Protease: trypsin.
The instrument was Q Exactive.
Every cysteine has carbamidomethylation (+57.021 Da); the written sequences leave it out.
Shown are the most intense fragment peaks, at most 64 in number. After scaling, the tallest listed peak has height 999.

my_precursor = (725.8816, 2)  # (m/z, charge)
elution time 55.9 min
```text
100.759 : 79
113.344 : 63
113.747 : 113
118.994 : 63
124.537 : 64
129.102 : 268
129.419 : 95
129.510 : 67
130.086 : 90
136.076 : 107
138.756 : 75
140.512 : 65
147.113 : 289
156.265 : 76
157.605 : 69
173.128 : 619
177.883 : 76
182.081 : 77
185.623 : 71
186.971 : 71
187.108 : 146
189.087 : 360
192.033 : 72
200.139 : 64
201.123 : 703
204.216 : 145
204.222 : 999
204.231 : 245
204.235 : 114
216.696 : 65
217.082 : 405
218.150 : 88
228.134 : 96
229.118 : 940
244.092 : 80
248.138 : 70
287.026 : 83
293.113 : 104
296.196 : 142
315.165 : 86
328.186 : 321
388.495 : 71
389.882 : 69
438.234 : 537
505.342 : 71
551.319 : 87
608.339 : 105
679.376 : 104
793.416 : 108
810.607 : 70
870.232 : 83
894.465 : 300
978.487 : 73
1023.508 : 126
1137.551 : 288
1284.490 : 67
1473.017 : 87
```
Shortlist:
* LSINETNAGIGYAK: 99%
Elemental formula: C63H103N17O22; Monoisotopic mass: 1449.7464 Da; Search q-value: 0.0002; Neutral mass: 1449.749 Da; Residues whose order the peaks leave open: L1-S2, G11-Y12
Peak annotations: y1-H2O = 129.102, y1-NH3 = 130.086, immonium Y = 136.076, y1 = 147.113, a2 = 173.128, y2-H2O = 200.139, b2 = 201.123, y2 = 218.150, int GIG = 228.134, b3-H2O = 296.196, int SIN = 315.165, y4 = 438.234, y5 = 551.319, y6 = 608.339, y7 = 679.376, y8 = 793.416, y9 = 894.465, y10 = 1023.508, y11 = 1137.551